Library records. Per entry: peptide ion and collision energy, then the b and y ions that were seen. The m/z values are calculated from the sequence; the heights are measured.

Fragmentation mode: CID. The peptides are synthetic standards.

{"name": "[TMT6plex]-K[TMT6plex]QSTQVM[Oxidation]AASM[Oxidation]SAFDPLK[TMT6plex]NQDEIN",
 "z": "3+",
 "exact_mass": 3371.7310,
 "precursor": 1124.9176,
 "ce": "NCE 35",
 "peak_list": [[516.316,50,"b5++"],[565.850,80,"b6++"],[587.428,30,"b1"],[639.368,80,"b7++"],[650.359,30,"y9++"],[674.887,100,"b8++"],[707.872,10,"y10++"],[710.405,180,"b9++"],[715.487,60,"b2"],[732.316,20,"y6"],[753.921,120,"b10++"],[802.519,20,"b3"],[816.925,10,"y12++"],[827.439,90,"b11++"],[860.441,40,"y13++"],[870.955,110,"b12++"],[903.566,30,"b4"],[906.473,160,"b13++"],[933.959,50,"y14++"],[977.475,20,"y15++"],[980.008,270,"b14++"],[1012.993,20,"y16++"],[1031.625,80,"b5"],[1037.521,999,"b15++"],[1086.047,40,"b16++"],[1089.574,90,"y7"],[1130.693,50,"b6"],[1142.589,30,"b17++"],[1202.658,10,"y8"],[1277.729,50,"b7"],[1286.117,20,"y21++"],[1299.711,470,"y9"],[1321.219,170,"b18++"],[1348.766,30,"b8"],[1378.240,20,"b19++"],[1414.738,130,"y10"],[1419.803,60,"b9"],[1499.783,10,"b21++"],[1506.835,20,"b10"],[1561.806,70,"y11"],[1632.843,30,"y12"],[1719.875,30,"y13"],[1953.943,10,"y15"]]}

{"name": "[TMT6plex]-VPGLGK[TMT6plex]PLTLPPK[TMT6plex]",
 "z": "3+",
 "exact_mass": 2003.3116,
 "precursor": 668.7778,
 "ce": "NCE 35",
 "peak_list": [[285.694,10,"y3++"],[329.239,200,"b1"],[376.276,110,"y1"],[473.328,40,"y2"],[505.842,170,"b6++"],[570.381,300,"y3"],[596.397,30,"b4"],[610.910,60,"b8++"],[653.418,20,"b5"],[661.434,80,"b9++"],[683.465,50,"y4"],[704.968,30,"y9++"],[717.976,210,"b10++"],[761.510,20,"y10++"],[784.513,30,"y5"],[790.021,10,"y11++"],[838.547,999,"y12++"],[994.650,80,"y7"],[1107.729,30,"b7"]]}

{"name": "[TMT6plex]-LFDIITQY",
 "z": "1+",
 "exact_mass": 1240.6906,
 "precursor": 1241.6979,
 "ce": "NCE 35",
 "peak_list": [[490.323,80,"b2"],[605.350,999,"b3"],[718.434,729,"b4"],[831.518,999,"b5"],[932.565,450,"b6"],[1060.624,879,"b7"]]}

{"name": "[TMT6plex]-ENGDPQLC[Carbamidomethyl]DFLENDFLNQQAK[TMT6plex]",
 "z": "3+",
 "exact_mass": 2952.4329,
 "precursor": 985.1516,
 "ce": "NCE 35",
 "peak_list": [[359.213,60,"b1"],[376.276,537,"y1"],[409.240,30,"y5++"],[447.313,462,"y2"],[473.256,119,"b2"],[530.277,75,"b3"],[539.316,75,"y7++"],[575.371,343,"y3"],[596.830,30,"y8++"],[645.304,865,"b4"],[653.851,104,"y9++"],[703.430,432,"y4"],[718.373,104,"y10++"],[742.357,30,"b5"],[774.915,60,"y11++"],[817.473,999,"y5"],[848.449,89,"y12++"],[870.415,462,"b6"],[905.962,75,"y13++"],[930.557,567,"y6"],[1042.520,60,"y15++"],[1077.625,239,"y7"],[1106.549,30,"y16++"],[1143.530,239,"b8"],[1155.075,119,"y17++"],[1192.652,164,"y8"],[1212.589,30,"y18++"],[1241.099,45,"y19++"],[1258.557,224,"b9"],[1298.121,30,"y20++"],[1306.695,149,"y9"],[1405.625,239,"b10"],[1435.738,89,"y10"],[1518.710,283,"b11"],[1548.822,15,"y11"],[1647.752,179,"b12"],[1761.795,30,"b13"],[1810.917,15,"y13"],[1876.822,30,"b14"]]}

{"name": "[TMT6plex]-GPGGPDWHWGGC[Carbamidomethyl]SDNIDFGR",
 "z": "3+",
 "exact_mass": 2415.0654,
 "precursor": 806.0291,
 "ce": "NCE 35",
 "peak_list": [[287.192,10,"b1"],[379.209,220,"y3"],[441.266,20,"b3"],[494.236,80,"y4"],[498.287,50,"b4"],[517.256,320,"b8++"],[542.230,10,"y9++"],[570.741,20,"y10++"],[595.340,20,"b5"],[607.320,30,"y5"],[610.296,170,"b9++"],[638.807,150,"b10++"],[667.317,60,"b11++"],[692.291,60,"y12++"],[710.367,999,"b6"],[721.363,160,"y6"],[747.333,60,"b12++"],[760.820,190,"y13++"],[790.849,40,"b13++"],[836.390,50,"y7"],[848.362,190,"b14++"],[853.860,679,"y14++"],[896.446,330,"b7"],[905.384,80,"b15++"],[911.374,20,"y15++"],[923.422,80,"y8"],[959.900,20,"y16++"],[961.926,120,"b16++"],[988.411,30,"y17++"],[1016.921,20,"y18++"],[1019.439,480,"b17++"],[1033.505,160,"b8"],[1065.448,30,"y19++"],[1083.452,70,"y9"],[1092.973,20,"b18++"],[1121.484,50,"b19++"],[1140.474,120,"y10"],[1197.495,430,"y11"],[1219.585,20,"b9"],[1383.575,260,"y12"]]}

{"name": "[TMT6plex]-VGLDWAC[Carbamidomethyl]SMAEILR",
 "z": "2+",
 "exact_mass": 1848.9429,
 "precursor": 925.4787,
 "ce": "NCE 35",
 "peak_list": [[329.239,110,"b1"],[386.260,90,"b2"],[401.287,80,"y3"],[490.239,10,"y8++"],[499.344,120,"b3"],[530.330,20,"y4"],[601.367,40,"y5"],[614.371,999,"b4"],[732.407,40,"y6"],[800.450,120,"b5"],[819.439,70,"y7"],[871.488,140,"b6"],[979.470,120,"y8"],[1031.518,70,"b7"],[1050.507,150,"y9"],[1118.550,50,"b8"],[1236.586,929,"y10"],[1249.591,40,"b9"],[1320.628,50,"b10"],[1351.613,150,"y11"],[1449.670,150,"b11"],[1464.697,40,"y12"],[1521.719,270,"y13"],[1562.754,60,"b12"],[1675.839,80,"b13"]]}

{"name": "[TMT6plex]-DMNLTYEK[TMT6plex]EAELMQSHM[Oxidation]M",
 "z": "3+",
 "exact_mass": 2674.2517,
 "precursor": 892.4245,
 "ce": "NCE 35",
 "peak_list": [[345.197,200,"b1"],[434.153,67,"y3"],[521.185,67,"y4"],[703.365,133,"b4"],[727.392,200,"b8++"],[780.284,133,"y6"],[790.378,67,"y11++"],[791.913,400,"b9++"],[804.412,133,"b5"],[827.432,666,"b10++"],[854.899,67,"y12++"],[948.495,799,"b12++"],[986.954,67,"y14++"],[1014.015,733,"b13++"],[1022.410,133,"y8"],[1078.044,999,"b14++"],[1096.518,133,"b7"],[1100.518,67,"y16++"],[1121.560,799,"b15++"],[1190.090,133,"b16++"]]}

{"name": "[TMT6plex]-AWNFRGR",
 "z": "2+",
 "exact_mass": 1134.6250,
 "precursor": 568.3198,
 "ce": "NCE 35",
 "peak_list": [[175.119,500,"y1"],[232.140,333,"y2"],[301.207,666,"b1"],[418.220,166,"y6++"],[452.753,833,"b5++"],[481.264,999,"b6++"],[487.287,500,"b2"],[601.330,666,"b3"],[649.353,333,"y5"],[748.398,500,"b4"],[835.432,500,"y6"],[904.499,333,"b5"],[961.521,833,"b6"]]}